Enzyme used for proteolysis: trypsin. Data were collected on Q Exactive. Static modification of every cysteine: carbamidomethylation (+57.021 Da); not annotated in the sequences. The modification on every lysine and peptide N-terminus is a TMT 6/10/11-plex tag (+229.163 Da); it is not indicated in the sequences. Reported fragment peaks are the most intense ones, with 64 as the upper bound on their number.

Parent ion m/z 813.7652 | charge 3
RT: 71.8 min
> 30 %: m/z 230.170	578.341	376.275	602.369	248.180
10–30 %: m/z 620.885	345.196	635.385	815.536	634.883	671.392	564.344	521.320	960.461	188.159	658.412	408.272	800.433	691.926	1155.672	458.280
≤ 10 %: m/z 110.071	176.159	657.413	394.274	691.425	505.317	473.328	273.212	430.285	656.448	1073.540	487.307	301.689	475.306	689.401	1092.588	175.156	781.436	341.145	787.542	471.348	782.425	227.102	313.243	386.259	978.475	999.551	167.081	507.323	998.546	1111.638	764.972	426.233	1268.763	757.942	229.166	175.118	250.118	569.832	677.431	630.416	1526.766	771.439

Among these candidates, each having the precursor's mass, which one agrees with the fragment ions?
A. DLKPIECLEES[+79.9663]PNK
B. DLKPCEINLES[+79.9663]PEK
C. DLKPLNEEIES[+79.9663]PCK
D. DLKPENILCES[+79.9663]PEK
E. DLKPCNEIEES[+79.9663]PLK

Select D (DLKPENILCES[+79.9663]PEK).

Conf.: 99%
What each peak is: 227.102 -> PE internal; 230.170 -> cleaved tag; 301.689 -> y3^2; 341.145 -> PEN internal; 345.196 -> b1; 376.275 -> y1; 408.272 -> b3^2; 430.285 -> a2; 458.280 -> b2; 471.348 -> LK internal; 487.307 -> y2-18; 505.317 -> y2; 521.320 -> b5^2; 569.832 -> b6-17^2; 578.341 -> b6^2; 602.369 -> y3; 634.883 -> b7^2; 635.385 -> b7^2 iso1; 671.392 -> y4-98; 691.425 -> b8^2; 691.926 -> b8^2 iso1; 771.439 -> b9^2; 787.542 -> a3; 800.433 -> y5-98; 815.536 -> b3; 960.461 -> y6-98; 1073.540 -> y7-98; 1155.672 -> b6; 1268.763 -> b7; 1526.766 -> y11-98